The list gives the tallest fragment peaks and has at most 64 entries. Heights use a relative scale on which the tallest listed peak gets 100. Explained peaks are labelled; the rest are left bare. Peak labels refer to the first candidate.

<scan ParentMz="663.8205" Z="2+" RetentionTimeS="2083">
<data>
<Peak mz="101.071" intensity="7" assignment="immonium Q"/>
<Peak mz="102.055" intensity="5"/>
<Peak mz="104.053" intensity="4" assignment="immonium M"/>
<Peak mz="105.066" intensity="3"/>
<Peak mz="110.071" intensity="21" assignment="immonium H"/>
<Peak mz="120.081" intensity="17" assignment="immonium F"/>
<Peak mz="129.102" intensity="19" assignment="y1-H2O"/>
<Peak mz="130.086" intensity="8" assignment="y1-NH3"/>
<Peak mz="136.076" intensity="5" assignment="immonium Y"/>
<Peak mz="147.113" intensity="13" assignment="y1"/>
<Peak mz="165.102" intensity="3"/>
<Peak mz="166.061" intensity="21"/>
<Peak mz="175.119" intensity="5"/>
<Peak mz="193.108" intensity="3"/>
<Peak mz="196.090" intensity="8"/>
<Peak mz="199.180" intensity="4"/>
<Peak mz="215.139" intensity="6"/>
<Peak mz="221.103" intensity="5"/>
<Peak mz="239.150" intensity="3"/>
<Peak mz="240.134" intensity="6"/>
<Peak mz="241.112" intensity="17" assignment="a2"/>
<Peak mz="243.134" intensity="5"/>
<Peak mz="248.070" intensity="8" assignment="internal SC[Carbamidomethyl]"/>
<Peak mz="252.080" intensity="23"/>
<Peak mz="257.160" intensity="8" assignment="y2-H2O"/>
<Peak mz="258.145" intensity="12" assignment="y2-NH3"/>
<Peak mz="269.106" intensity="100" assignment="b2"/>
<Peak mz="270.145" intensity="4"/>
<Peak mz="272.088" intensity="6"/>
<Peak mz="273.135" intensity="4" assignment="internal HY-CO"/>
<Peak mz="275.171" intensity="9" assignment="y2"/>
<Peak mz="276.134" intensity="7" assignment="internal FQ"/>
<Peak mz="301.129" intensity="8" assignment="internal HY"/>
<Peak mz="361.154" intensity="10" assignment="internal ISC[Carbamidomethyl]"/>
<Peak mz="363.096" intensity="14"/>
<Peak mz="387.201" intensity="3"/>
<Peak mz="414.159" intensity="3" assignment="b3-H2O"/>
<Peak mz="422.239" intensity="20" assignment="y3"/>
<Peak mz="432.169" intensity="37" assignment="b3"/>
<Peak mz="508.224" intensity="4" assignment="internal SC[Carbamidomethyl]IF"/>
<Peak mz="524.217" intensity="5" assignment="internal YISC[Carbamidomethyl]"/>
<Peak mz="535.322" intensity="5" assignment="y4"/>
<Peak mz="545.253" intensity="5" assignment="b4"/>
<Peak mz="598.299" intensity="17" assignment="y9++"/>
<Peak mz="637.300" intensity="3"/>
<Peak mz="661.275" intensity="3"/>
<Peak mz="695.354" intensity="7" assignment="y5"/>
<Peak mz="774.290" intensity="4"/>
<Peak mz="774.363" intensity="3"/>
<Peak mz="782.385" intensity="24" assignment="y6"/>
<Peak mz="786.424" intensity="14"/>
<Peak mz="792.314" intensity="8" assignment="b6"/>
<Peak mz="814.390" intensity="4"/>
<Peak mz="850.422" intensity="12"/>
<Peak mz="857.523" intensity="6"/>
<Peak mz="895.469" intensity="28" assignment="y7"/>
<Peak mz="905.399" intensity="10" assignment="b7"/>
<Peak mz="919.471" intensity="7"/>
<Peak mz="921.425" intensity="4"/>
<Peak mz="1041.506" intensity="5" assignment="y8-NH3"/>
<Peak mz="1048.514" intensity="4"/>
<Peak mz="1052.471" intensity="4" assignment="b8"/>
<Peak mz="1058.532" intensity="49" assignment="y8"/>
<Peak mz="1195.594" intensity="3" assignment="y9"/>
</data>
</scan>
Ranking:
1. MHYISC[Carbamidomethyl]IFQK [0.99]
PTMs: carbamidomethylation on C6
Molecular formula: C60H91N15O15S2
Calculated mass: 1325.6260 Da
Mass error: +0.3 ppm
Intensity explained: 73%
Bonds covered: 9 of 9
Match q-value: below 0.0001
Source protein: Ankyrin repeat and MYND domain-containing protein 2 (ANKMY2, Q8IV38)
Organism: Homo sapiens
Neutral mass: 1325.626 Da

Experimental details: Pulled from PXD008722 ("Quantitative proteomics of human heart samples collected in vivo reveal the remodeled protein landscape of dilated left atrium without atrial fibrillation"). The sample derives from Homo sapiens. Sample details: material: right atrium biopsy; clinical group: mitral valve regurgitation; fraction: 6. Protein digestion was performed with trypsin. Instrument: Q Exactive; fragmentation: HCD.